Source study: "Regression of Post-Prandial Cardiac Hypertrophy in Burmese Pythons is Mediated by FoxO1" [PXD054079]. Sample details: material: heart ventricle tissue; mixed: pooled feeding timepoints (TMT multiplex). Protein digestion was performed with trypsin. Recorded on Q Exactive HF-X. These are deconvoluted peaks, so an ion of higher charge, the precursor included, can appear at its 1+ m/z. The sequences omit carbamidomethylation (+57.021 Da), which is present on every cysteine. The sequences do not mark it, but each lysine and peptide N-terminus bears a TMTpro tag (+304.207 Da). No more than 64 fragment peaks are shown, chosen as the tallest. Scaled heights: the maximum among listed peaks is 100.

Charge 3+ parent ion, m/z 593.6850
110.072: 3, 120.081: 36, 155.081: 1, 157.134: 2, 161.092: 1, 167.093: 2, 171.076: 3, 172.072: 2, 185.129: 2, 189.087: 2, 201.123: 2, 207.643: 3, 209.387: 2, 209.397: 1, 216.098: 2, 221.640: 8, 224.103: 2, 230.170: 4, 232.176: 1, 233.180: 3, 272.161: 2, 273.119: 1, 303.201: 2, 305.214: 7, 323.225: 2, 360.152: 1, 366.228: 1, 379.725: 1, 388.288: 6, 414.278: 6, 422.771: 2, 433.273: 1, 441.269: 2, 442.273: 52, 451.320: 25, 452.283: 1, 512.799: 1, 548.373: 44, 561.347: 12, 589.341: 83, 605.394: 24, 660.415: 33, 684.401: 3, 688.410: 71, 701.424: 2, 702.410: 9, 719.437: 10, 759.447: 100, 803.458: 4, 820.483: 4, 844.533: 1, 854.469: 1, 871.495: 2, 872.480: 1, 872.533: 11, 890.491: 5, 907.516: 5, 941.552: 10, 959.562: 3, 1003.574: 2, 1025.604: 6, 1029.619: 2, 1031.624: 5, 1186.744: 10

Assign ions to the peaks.
y1 +K: 451.320
y2 +P: 548.373
y3 +G: 605.394
y3++: 303.201
y4 +N: 719.437
y5 +T: 820.483
y6 +S: 907.516
b1 +H: 442.273
b1++: 221.640
b2 +F: 589.341
b3 +V: 688.410
b4 +A: 759.447
b5 +L: 872.533
b6 +S: 959.562
y4-H2O: 701.424
y4-NH3: 702.410
y5-NH3: 803.458
y6-NH3: 890.491
y7-NH3: 1003.574
b6-H2O: 941.552
a1: 414.278
a2: 561.347
a3: 660.415
a5: 844.533
int. GP: 155.081
int. AL-CO: 157.134
int. ST-CO: 161.092
int. ST-H2O: 171.076
int. NG: 172.072
int. AL: 185.129
int. ST: 189.087
int. LS: 201.123
int. TN: 216.098
int. ALS: 272.161
int. TNG: 273.119
int. STNG: 360.152
Imm-H: 110.072
Imm-F: 120.081
whole tag: 305.214

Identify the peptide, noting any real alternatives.
HFVALSTNGPK, very strong, 99%

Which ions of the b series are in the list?
b1, b2, b3, b4, b5 and b6.

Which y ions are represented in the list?
y1, y2, y3, y4, y5 and y6.

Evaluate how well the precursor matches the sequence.
The computed m/z is 593.6851; the error is therefore -0.2 ppm.

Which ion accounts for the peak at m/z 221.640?
That's b1++ at m/z 221.640, in other words the first residue (H), charge 2+.